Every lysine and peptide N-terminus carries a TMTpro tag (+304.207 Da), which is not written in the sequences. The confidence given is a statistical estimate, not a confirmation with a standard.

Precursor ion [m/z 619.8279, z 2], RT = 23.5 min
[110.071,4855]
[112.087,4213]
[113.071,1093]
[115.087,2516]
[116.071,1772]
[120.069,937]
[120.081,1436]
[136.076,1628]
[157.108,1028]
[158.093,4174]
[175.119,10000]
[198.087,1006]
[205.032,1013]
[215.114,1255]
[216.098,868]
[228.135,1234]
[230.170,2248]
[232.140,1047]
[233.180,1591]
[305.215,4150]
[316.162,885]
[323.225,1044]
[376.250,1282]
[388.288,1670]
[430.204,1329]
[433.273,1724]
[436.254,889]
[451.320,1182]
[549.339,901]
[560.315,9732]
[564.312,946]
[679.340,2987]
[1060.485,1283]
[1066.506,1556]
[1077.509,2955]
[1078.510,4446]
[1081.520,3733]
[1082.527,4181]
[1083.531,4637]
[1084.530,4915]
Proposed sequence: QMDLNTGR
Chance of being right: 99%
Theoretical neutral mass: 1237.6410 Da | Precursor error: +0.2 ppm | Explained intensity: 43% | Bonds covered: 5 of 7 | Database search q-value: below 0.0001 | Protein: Ribosome biogenesis protein BMS1 homolog (BMS1, Q14692) | Neutral mass: 1237.641 Da | Order taken from the database: L4-T6
Explained peaks: 112.09 R-17 immonium; 157.11 y1-18; 158.09 y1-17; 175.12 y1; 215.11 y2-17; 232.14 y2; 305.22 cleaved tag; 316.16 y3-17; 430.20 y4-17; 433.27 b1; 560.32 y5; 564.31 b2; 679.34 b3

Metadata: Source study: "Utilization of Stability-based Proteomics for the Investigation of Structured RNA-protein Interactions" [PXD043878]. The sample was taken from Homo sapiens. Experimental condition: strain: LNCaP; material: nuclear lysate. enzyme=trypsin. Acquisition details: instrument Orbitrap Exploris 480, fragmentation HCD.